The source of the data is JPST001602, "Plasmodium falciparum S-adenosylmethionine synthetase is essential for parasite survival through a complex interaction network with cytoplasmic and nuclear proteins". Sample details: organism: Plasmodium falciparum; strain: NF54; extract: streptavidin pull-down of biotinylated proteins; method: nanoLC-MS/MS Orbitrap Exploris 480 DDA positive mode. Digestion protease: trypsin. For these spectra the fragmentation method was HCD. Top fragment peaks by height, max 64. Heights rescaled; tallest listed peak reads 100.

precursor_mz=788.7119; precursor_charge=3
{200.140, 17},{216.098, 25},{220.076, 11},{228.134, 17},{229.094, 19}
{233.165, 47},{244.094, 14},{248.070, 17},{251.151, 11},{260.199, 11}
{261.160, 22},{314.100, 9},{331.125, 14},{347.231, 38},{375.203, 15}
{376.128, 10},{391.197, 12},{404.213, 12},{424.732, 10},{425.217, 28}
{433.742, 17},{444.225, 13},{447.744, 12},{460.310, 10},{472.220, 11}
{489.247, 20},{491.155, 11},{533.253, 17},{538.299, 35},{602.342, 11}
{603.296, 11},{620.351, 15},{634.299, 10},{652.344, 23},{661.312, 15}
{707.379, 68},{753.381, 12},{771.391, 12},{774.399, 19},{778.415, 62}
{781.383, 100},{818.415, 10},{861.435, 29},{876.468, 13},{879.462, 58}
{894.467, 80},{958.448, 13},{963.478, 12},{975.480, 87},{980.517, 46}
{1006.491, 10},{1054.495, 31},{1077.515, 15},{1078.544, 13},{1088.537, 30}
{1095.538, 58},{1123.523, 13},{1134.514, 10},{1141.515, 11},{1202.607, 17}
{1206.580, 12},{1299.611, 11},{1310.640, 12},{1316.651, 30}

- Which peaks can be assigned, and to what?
  260.199  y2
347.231  y3
460.310  y4
620.351  y5
707.379  y6
778.415  y7
879.462  y8
980.517  y9
1095.538  y10
1310.640  y12
1088.537  y19++
425.217  b4
538.299  b5
652.344  b6
781.383  b7
391.197  b7++
894.467  b8
447.744  b8++
1054.495  b9
1141.515  b10
602.342  y5-H2O
861.435  y8-H2O
963.478  y9-NH3
1077.515  y10-H2O
1206.580  y11-NH3
603.296  y11-H2O++
876.468  b8-H2O
1123.523  b10-H2O
200.140  internal IN-CO
216.098  internal SQ
220.076  internal C[Carbamidomethyl]S-CO
228.134  internal IN
244.094  internal NE
248.070  internal C[Carbamidomethyl]S
251.151  internal HI
331.125  internal SQD
376.128  internal C[Carbamidomethyl]SQ
491.155  internal C[Carbamidomethyl]SQD

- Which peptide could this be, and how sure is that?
  TSVHINEIC[Carbamidomethyl]SQDTTASC[Carbamidomethyl]ISIK
Probability correct: 0.99
Another precursor seems to contribute: FLNNINSLQEQEK [z=2] - b2 261.160, b3 375.203, y3 404.213, b4 489.247, y6 774.399, y8 975.480, y10 1202.607, y11 1316.651